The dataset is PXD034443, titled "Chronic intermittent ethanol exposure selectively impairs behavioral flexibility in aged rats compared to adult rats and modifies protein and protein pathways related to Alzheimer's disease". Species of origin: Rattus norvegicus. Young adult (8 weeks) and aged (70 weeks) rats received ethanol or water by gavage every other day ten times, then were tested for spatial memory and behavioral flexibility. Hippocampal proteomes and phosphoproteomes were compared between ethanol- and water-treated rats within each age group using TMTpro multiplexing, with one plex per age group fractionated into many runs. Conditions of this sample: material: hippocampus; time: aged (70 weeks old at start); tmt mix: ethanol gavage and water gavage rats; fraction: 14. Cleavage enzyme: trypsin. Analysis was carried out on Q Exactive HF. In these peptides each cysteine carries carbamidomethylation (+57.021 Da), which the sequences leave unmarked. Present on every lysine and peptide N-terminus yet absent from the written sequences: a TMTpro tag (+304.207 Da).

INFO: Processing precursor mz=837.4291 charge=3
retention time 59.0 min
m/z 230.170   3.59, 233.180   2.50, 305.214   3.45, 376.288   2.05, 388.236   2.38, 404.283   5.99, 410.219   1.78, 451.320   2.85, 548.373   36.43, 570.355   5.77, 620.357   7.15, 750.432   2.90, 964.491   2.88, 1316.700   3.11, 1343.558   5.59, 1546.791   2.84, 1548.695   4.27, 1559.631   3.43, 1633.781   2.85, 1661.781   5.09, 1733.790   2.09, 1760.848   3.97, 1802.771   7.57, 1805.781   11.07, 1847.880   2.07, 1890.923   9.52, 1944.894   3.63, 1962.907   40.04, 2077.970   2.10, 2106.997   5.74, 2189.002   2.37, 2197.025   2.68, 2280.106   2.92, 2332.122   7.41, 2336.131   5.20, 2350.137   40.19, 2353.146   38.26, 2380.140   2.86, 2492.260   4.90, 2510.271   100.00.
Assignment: VTDSQETESASSLVSDPK and a sodium ion in place of a proton (+21.982 Da), position not fixed by the fragments
ID confidence: good, 90%
Taxon: Rattus norvegicus
Measured neutral mass: 2509.265 Da
Annotation:
precursor 2510.271
b16 1962.907
y2 548.373
y15 1890.923
b3 620.357
b1 404.283
y17 2106.997
b13 1661.781
b12 1548.695
b14 1760.848
b16-H2O 1944.894
tag ion 305.214
y4 750.432
b6 964.491
a13 1633.781
y1 451.320
y12 1546.791
b15 1847.880
a1 376.288